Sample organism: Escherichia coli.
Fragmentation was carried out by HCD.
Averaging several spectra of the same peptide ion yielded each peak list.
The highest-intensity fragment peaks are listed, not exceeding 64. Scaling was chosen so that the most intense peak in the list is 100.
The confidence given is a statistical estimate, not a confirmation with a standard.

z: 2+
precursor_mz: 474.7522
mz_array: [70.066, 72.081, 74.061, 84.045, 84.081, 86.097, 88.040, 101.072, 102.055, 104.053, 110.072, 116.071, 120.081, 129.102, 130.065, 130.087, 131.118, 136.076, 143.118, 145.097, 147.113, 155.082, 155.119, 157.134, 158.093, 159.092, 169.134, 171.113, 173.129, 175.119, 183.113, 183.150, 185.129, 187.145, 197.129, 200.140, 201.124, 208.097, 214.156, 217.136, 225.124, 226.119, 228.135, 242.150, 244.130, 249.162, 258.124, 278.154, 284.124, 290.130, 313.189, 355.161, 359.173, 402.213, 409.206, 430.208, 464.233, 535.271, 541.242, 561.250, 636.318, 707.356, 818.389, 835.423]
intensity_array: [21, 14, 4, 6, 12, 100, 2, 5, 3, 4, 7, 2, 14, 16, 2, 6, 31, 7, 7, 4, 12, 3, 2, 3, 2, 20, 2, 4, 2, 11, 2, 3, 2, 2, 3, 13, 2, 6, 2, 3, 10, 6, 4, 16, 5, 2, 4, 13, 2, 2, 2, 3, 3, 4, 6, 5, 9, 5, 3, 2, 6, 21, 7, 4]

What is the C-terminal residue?
The residue is lysine (K).

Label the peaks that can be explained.
T immonium (74.061), Q-17 immonium (84.045), K-17 immonium (84.081), L/I immonium (86.097), Q immonium (101.072), M immonium (104.053), y1-18 (129.102), y1-17 (130.087), y1 (147.113), W immonium (159.092), a2 (214.156), b2-17 (225.124), int. ATA-18 (226.119), b2 (242.150), int. ATA (244.130), int. AW (258.124), y2 (278.154), b3 (313.189), int. TAW (359.173), y7-18^2 (409.206), int. ATAW (430.208), y3 (464.233), y4 (535.271), y5 (636.318), y6 (707.356), y7-17 (818.389)

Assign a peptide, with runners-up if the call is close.
LQATAWMK (prob. 99%)

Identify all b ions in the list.
b2 and b3.

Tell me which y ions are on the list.
y1, y2, y3, y4, y5 and y6.

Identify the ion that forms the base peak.
m/z 86.097 is labelled L/I immonium, which refers to the immonium ion of leucine or isoleucine.